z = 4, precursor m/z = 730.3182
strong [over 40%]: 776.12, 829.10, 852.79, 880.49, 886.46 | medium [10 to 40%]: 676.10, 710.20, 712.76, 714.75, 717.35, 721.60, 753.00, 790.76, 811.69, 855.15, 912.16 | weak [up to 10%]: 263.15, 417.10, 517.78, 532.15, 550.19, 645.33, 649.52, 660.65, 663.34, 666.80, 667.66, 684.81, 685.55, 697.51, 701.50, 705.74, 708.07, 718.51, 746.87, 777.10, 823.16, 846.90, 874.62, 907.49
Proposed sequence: DM[+15.9949]TADIGKTFNSAPSDDFYYYSEKH
Certainty: 90%
Other contenders: nothing close
Modified residues: oxidation on M2; Formula: C129H180N30O46S; Error: +1.7 ppm; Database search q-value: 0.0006; Measured neutral mass: 2917.244 Da; Stretches of unproven order: D1-M2, G7-F10, P14-H25
Fragment annotation: b2 = 263.15, b4-H2O = 417.10, y12³⁺ = 517.78, b5-H2O = 532.15, b5 = 550.19, b12²⁺ = 649.52, y5 or b6 = 663.34, b13-H2O²⁺ = 676.10, b13²⁺ = 684.81, y19³⁺ = 753.00, y12²⁺ = 776.12, y20³⁺ = 790.76, y13²⁺ = 811.69, y21³⁺ = 829.10, y22³⁺ = 852.79, y14²⁺ = 855.15, y23³⁺ = 886.46, y15²⁺ = 912.16

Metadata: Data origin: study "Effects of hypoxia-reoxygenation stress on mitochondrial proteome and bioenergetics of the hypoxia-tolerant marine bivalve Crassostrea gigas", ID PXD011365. Sample species: Magallana gigas. Sample conditions: material: gill mitochondria. The peptides result from digestion with trypsin. Peptide fragmentation: CID. Low-resolution MS/MS; allow 0.5 m/z on fragment masses.